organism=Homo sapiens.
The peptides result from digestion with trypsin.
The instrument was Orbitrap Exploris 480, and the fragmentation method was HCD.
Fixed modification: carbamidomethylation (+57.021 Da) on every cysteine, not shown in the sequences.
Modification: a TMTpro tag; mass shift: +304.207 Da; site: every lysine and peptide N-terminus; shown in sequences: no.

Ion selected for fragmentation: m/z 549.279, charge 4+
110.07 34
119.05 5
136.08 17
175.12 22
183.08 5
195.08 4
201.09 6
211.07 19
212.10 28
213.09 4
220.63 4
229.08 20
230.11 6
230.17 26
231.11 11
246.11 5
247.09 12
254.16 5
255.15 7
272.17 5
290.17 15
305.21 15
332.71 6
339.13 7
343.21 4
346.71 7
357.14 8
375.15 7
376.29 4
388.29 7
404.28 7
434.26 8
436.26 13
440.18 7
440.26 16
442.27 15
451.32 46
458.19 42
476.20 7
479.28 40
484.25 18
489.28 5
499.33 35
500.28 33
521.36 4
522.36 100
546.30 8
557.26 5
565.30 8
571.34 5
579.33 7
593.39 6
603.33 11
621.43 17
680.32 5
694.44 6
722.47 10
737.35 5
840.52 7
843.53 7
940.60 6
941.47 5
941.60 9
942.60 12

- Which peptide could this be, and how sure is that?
  HHIIGDNPNSSDYPAPR
Estimated confidence: near certain, 99%
Alternatives: none

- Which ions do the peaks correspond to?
  110.07 [immonium H] | 136.08 [immonium Y] | 175.12 [y1] | 220.63 [y4(2+)] | 254.16 [y2-H2O] | 255.15 [y2-NH3] | 272.17 [y2] | 290.17 [b2(2+)] | 305.21 [whole tag] | 343.21 [y3] | 346.71 [b3(2+)] | 440.26 [y4] | 442.27 [b1] | 489.28 [b6(2+)] | 546.30 [b7(2+)] | 579.33 [b2] | 603.33 [y5]

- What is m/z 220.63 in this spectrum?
  The signal at m/z 220.63 corresponds to y4(2+), namely the last 4 residues (PAPR), charge 2+.

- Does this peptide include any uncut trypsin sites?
  None.